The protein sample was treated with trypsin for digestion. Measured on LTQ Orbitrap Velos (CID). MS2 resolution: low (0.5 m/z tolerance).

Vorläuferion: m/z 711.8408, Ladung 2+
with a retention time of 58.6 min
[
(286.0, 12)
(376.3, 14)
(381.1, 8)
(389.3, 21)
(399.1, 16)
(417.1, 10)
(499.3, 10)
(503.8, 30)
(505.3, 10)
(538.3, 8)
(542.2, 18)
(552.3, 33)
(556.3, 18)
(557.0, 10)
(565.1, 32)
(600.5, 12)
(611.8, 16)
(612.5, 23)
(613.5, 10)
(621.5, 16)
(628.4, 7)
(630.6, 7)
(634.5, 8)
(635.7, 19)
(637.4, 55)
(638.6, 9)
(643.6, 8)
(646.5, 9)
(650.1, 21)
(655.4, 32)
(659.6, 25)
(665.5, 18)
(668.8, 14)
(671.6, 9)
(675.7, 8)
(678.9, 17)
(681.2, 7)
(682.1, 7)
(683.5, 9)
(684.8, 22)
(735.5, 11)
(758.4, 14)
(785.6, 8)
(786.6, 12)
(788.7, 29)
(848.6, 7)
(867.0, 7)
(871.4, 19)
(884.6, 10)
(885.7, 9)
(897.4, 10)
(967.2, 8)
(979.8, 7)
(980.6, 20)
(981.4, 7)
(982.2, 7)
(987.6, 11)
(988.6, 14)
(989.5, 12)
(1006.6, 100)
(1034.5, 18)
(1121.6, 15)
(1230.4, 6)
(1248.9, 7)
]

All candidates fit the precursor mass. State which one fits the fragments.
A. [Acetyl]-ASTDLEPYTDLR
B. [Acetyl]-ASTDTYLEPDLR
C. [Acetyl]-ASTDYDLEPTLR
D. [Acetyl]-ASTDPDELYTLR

Answer: D
b and y ions matched: 8 for A, 8 for B, 9 for C and 13 for D.

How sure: 0.99
Fragment annotation:
  1006.6 y8
  552.3 y4
  655.4 y11++
  503.8 y8++
  389.3 y3 or a4
  871.4 b8
  665.5 y5
  1034.5 b9
  611.8 y10++
  1121.6 y9
  758.4 b7
  988.6 y8-H2O
  417.1 b4